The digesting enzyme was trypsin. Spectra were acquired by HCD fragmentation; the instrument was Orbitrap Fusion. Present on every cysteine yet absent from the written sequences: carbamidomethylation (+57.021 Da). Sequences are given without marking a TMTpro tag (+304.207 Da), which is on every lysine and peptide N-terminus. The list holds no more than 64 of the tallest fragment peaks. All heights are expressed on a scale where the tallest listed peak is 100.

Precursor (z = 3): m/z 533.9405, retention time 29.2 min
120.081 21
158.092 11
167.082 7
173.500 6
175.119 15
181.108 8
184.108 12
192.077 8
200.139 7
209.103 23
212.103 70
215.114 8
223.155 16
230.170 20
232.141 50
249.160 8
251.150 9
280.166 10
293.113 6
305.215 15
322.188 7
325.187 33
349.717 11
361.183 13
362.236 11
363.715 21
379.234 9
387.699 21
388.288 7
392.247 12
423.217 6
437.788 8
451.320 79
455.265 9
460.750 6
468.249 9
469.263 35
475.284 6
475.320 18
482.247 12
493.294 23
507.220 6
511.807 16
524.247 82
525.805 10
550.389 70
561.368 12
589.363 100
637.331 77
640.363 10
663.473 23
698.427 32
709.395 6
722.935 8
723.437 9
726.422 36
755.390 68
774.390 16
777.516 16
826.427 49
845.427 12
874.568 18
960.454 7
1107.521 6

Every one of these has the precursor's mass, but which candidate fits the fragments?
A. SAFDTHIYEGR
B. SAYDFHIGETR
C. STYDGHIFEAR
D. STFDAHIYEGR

Answer: D

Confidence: 99%
Assignments: 524.247: y4, 637.331: y5, 755.390: b4, 232.141: y2, 826.427: b5, 493.294: b2, 120.081: F immonium, 387.699: y6++, 774.390: y6, 305.215: tag ion, 175.119: y1, 361.183: y3, 482.247: b6++, 392.247: b1, 845.427: y7, 158.092: y1-NH3, 640.363: b3, 215.114: y2-NH3, 960.454: y8, 322.188: int. AHI, 423.217: y7++, 475.284: b2-H2O, 1107.521: y9, 507.220: y4-NH3
Likely also present: GLNHPNIVK [z=3] - 451.320: y1, 475.320: b2, 550.389: y2, 589.363: b3, 663.473: y3, 726.422: b4, 777.516: y4, 874.568: y5